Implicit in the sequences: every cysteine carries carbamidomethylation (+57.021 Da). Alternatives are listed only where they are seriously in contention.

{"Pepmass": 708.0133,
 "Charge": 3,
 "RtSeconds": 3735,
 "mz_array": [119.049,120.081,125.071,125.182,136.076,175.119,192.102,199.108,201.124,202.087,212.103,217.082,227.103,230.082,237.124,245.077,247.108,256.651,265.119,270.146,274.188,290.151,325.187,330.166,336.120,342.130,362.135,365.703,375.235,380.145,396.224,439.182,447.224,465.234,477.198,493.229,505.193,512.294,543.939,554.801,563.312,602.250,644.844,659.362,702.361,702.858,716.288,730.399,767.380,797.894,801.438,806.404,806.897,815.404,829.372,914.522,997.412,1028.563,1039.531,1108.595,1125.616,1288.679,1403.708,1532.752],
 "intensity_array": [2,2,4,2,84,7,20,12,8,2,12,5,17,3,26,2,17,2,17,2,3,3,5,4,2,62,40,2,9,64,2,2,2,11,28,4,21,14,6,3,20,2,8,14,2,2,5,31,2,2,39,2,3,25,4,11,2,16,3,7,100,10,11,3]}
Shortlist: {"YTDLPEDYPNLAAFHTVR": "almost certain"}
Modifications: none
Formula: C97H140N24O30
Theoretical neutral mass: 2121.0167 Da
Precursor mass error: +0.6 ppm
Explained intensity: 90%
Neutral mass: 2121.018 Da
Stretches of unproven order: Y1-T2
Labelled peaks:
| m/z | ion |
|---|---|
| 120.081 | imm. F |
| 136.076 | imm. Y |
| 175.119 | y1 |
| 199.108 | int. PE-CO |
| 201.124 | int. TV |
| 212.103 | int. PN |
| 217.082 | int. TD |
| 227.103 | int. PE |
| 237.124 | a2 |
| 245.077 | int. ED |
| 247.108 | b2-H2O |
| 256.651 | y4 2+ |
| 265.119 | b2 |
| 274.188 | y2 |
| 290.151 | int. AAF |
| 325.187 | int. PNL |
| 330.166 | int. TDL |
| 342.130 | int. PED |
| 362.135 | b3-H2O |
| 365.703 | y6 2+ |
| 375.235 | y3 |
| 380.145 | b3 |
| 396.224 | int. PNLA |
| 465.234 | a4 |
| 493.229 | b4 |
| 505.193 | int. PEDY |
| 512.294 | y4 |
| 554.801 | y10-NH3 2+ |
| 563.312 | y10 2+ |
| 602.250 | int. PEDYP |
| 644.844 | y11 2+ |
| 659.362 | y5 |
| 702.361 | y12 2+ |
| 702.858 | y12 2+ 13C |
| 716.288 | int. PEDYPN |
| 730.399 | y6 |
| 801.438 | y7 |
| 806.404 | y14-H2O 2+ |
| 806.897 | y14-NH3 2+ |
| 815.404 | y14 2+ |
| 914.522 | y8 |
| 997.412 | b8 |
| 1028.563 | y9 |
| 1108.595 | y10-NH3 |
| 1125.616 | y10 |
| 1288.679 | y11 |
| 1403.708 | y12 |
| 1532.752 | y13 |

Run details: The protease here was trypsin. MS instrument: Orbitrap Exploris 480 | fragmentation: HCD.